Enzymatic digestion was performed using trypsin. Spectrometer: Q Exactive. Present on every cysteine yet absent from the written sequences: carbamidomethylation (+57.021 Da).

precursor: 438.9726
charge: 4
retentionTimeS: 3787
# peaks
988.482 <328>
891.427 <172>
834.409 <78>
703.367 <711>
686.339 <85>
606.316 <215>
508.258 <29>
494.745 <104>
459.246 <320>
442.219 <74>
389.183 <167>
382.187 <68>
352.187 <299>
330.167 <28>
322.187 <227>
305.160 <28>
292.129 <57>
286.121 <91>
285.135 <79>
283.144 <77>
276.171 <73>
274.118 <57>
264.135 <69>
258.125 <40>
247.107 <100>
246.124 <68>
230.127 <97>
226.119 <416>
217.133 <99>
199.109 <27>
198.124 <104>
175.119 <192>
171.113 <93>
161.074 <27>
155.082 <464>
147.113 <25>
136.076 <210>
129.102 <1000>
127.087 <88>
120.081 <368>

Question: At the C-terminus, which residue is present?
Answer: It is arginine (R).

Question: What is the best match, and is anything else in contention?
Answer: TPQYFKPGMPFHFR - 0.99

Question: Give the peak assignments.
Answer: 120.081 immonium F | 127.087 int PG-CO | 136.076 immonium Y | 155.082 int PG | 171.113 a2 | 175.119 y1 | 198.124 int PQ-CO | 199.109 b2 | 226.119 int PQ | 230.127 y3²⁺ | 264.135 int QY-CO | 276.171 int FK | 285.135 int FH | 286.121 int PGM | 292.129 int QY | 305.160 y2-NH3 | 322.187 y2 | 330.167 y8³⁺ | 352.187 y5²⁺ | 382.187 int PFH | 389.183 int PQY | 442.219 y3-NH3 | 459.246 y3 | 494.745 y8²⁺ | 606.316 y4 | 686.339 y5-NH3 | 703.367 y5 | 834.409 y6 | 891.427 y7 | 988.482 y8

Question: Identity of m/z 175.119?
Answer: m/z 175.119, ion y1, the last residue (R), charge 1+.